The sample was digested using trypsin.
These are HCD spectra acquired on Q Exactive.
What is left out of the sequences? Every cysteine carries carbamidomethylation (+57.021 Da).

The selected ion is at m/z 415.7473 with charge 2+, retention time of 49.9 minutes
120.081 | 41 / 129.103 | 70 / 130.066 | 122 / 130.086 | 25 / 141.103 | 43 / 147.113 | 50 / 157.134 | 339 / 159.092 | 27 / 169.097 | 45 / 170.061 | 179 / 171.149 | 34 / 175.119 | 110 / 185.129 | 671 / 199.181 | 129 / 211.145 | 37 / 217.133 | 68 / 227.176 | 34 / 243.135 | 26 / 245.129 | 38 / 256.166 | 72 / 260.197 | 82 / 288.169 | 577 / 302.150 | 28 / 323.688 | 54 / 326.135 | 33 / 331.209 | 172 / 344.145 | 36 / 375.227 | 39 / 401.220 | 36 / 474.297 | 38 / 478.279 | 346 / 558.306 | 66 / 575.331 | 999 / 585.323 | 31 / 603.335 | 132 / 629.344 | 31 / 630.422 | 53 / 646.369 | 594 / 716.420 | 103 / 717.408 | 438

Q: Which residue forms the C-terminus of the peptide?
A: Arginine (R).

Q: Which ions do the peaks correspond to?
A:
575.331 → y5
185.129 → b2
646.369 → y6
288.169 → y5++
717.408 → y7
478.279 → y4
157.134 → a2
331.209 → y3
175.119 → y1
256.166 → b3
217.133 → int PF-CO
558.306 → y5-NH3
323.688 → y6++
169.097 → int AP
141.103 → int AP-CO
120.081 → imm F
245.129 → int PF
401.220 → int PFGV
629.344 → y6-NH3
302.150 → int PFG

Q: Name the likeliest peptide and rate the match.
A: LAAPFGVR
Match confidence: near certain
Close rivals: none close
Apparently also in the isolation window: ILEVDLK/2 at m/z 415.25, with y1 147.113, b2 227.176, y2 260.197, y3 375.227, y4 474.297, y5 603.335, y6 716.420